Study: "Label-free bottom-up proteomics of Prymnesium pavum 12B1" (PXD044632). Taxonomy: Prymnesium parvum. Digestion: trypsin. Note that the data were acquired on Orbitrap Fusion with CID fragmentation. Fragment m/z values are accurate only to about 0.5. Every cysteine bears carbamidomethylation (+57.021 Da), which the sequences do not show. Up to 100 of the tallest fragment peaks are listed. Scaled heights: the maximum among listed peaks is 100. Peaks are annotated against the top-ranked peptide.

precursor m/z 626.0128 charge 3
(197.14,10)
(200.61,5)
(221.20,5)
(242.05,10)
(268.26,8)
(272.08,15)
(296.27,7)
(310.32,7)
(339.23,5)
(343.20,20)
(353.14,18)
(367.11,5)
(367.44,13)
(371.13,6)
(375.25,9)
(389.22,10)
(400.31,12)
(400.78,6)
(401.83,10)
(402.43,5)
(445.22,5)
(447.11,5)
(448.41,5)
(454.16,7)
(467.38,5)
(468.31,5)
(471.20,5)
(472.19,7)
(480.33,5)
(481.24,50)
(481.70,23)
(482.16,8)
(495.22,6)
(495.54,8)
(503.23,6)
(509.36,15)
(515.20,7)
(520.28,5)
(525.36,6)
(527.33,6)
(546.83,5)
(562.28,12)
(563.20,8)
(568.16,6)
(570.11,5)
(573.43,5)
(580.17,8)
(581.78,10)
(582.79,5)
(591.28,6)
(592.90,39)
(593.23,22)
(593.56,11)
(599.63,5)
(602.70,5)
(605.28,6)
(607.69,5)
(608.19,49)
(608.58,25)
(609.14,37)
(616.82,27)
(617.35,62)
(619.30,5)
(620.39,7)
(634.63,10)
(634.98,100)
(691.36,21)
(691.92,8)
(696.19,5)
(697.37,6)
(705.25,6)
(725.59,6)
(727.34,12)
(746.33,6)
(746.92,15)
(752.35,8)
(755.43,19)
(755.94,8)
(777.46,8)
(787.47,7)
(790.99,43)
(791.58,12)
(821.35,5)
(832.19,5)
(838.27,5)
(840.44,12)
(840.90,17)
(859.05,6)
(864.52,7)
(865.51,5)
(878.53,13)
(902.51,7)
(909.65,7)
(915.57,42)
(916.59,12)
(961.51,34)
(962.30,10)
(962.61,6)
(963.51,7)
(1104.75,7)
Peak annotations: 197.14 [b2], 268.26 [a3], 272.08 [y2], 296.27 [b3], 367.44 [b4], 389.22 [y6++], 400.31 [y3], 401.83 [b8++], 481.24 [y8++], 495.22 [b5], 515.20 [y4], 593.23 [y16+++], 608.19 [b6], 634.98 [y11++], 691.36 [y12++], 755.43 [y13++], 777.46 [y6], 790.99 [y14++], 840.90 [y15++], 864.52 [y7], 865.51 [y7 M+1], 915.57 [b9], 916.59 [b9 M+1], 961.51 [y8]
Match: VPVAQLPPLPSFDDKPR [99%]
Molecular formula: C87H138N22O24
Calculated mass: 1875.0254 Da
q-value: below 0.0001
Protein match: Uncharacterized protein (AB1Y20_015675, A0AB34JYG2)
Protein positions: 638-654
Species: Prymnesium parvum
Residues the ladder does not order: F12-D13, P16-R17